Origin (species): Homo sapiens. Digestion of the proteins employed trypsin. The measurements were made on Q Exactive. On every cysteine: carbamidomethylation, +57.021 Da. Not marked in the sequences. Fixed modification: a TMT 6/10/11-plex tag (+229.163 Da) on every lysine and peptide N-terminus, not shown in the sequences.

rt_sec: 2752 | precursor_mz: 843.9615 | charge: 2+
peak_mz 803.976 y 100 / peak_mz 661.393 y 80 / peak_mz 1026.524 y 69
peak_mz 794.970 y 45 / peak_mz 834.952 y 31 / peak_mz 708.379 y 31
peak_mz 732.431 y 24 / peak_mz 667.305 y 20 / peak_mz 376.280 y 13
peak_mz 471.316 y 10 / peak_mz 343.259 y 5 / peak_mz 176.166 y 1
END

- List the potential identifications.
  LQQY(+79.97)IAPGMK, probability 0.99

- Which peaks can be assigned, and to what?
  y1: 376.280
y4: 661.393
y5: 732.431
b1: 343.259
b2: 471.316
b6: 1026.524
precursor-H3PO4²⁺: 794.970
precursor-H2O²⁺: 834.952

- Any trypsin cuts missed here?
  None present.

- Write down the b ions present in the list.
  b1, b2 and b6.